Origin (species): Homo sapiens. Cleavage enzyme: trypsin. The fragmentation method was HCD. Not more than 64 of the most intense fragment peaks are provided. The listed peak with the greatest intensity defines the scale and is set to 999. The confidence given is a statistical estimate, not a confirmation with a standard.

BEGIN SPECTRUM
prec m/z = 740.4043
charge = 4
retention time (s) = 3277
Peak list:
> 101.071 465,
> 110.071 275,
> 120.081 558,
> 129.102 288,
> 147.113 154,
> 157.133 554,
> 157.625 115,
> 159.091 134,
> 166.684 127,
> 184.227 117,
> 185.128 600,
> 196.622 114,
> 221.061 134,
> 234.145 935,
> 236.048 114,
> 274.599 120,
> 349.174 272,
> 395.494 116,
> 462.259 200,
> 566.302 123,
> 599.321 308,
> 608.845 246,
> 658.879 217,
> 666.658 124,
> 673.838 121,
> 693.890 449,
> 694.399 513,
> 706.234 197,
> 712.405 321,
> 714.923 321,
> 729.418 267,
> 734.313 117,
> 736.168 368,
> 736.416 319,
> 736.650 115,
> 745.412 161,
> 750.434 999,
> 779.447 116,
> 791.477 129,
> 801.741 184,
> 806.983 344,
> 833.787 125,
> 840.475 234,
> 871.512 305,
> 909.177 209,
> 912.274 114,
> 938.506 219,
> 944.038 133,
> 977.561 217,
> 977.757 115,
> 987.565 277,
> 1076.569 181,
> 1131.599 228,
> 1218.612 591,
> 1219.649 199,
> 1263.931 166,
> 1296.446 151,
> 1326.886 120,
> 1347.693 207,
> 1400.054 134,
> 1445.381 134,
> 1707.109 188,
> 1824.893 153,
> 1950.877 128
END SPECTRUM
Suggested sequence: ALVGKDLLGRFTDLIQSGSFQLHLDSK, probability 90%
PTMs: none
Matched intensity: 60%
Taxon: Homo sapiens
Interpreted peaks:
mz,ion
147.113,y1
234.145,y2
349.174,y3
462.259,y4
599.321,y5
712.405,y6
840.475,y7
1131.599,y10
566.302,y10^2
1218.612,y11
673.838,y12^2
185.128,b2
693.890,b13^2
750.434,b14^2
806.983,b15^2
909.177,b25^3
129.102,y1-H2O
694.399,y6-H2O
977.561,b19-H2O^2
157.133,a2
736.168,precursor-NH3^4
101.071,immonium Q
110.071,immonium H
120.081,immonium F
736.416,precursor-NH3^4 isotope